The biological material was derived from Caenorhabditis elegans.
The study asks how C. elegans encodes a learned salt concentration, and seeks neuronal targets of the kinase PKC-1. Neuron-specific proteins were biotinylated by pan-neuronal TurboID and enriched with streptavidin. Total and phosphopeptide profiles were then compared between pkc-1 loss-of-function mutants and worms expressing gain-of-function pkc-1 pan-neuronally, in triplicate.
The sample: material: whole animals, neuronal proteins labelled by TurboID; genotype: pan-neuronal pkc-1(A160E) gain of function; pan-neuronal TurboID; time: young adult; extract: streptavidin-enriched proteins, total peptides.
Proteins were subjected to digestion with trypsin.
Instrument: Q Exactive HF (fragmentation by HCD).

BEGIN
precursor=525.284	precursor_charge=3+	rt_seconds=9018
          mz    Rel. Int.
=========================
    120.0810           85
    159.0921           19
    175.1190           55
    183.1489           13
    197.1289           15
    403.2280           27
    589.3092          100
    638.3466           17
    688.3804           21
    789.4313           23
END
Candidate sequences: {"QLDAPLFTVWLDR": 0.99}
Calculated mass: 1572.8300 Da
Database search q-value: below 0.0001
From protein: Aspartic protease 1 (asp-1, G5EEI4)
Position in protein: 205-217
Observed mass: 1572.830 Da
Residues whose order the peaks leave open: Q1-L6, L11-D12
Fragment matches: 175.1190 y1, 403.2280 y3, 589.3092 y4, 688.3804 y5, 789.4313 y6, 638.3466 b6, 120.0810 immonium F, 159.0921 immonium W